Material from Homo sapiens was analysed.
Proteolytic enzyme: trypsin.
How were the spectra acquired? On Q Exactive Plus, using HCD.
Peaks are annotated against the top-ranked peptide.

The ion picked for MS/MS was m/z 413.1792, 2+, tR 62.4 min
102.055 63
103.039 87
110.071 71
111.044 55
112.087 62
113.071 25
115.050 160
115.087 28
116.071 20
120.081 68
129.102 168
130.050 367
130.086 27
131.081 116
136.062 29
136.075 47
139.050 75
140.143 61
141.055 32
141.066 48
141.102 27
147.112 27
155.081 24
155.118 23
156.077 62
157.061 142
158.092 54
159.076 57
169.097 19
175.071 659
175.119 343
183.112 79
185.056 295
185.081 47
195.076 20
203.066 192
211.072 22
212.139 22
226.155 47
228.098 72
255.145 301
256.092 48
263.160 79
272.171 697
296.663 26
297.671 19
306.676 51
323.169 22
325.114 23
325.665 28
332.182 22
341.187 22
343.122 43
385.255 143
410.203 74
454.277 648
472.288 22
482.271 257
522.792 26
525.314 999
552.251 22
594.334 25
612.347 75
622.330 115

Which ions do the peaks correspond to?
y1 at 175.119, y2 at 272.171, y3 at 385.255, y4 at 552.251, b2 at 203.066, y1-NH3 at 158.092, y2-NH3 at 255.145, y4-H3PO4 at 454.277, y5-H3PO4 at 525.314, y5-H3PO4++ at 263.160, y6-H3PO4 at 612.347, y6-H3PO4++ at 306.676, b2-H2O at 185.056, b3-H2O at 256.092, b4-H3PO4 at 343.122, a2 at 175.071, int(SA-CO) at 131.081, int(SA-H2O) at 141.066, int(SA) at 159.076, Imm-R-NH3 at 112.087

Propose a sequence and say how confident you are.
DSAS[+79.9663]LPR
Estimated probability: 0.99

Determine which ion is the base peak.
What appears at m/z 525.314 is y5-H3PO4, namely the last 5 residues (ASLPR), charge 1+ after loss of phosphoric acid.